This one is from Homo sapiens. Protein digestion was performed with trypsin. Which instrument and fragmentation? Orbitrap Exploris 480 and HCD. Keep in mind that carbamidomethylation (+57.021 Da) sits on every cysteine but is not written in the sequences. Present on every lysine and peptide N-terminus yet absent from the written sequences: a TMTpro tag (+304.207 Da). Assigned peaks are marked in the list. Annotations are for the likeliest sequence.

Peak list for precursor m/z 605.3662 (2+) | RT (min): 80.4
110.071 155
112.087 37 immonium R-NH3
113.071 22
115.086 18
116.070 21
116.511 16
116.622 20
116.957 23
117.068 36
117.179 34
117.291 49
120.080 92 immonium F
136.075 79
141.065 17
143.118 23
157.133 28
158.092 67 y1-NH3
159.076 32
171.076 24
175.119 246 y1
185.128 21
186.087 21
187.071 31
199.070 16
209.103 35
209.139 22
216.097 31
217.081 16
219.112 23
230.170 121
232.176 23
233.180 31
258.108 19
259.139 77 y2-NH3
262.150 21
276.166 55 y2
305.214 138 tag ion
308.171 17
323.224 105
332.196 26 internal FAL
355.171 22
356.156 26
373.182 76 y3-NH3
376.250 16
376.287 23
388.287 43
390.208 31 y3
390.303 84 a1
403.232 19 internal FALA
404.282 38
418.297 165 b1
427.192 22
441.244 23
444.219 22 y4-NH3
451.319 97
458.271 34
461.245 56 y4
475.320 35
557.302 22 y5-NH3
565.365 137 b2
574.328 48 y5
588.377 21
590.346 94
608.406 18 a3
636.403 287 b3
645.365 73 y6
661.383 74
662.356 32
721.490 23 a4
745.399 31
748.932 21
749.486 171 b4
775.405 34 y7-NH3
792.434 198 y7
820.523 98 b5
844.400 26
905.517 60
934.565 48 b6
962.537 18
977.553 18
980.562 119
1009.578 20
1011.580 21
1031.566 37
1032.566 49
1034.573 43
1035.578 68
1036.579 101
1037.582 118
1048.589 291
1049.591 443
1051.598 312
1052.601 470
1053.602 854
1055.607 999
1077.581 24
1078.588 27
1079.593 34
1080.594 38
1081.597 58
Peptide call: LFALANTR
Assignment confidence: very strong, 99%
Modified residues: only the fixed ones
Calculated mass: 1208.7202 Da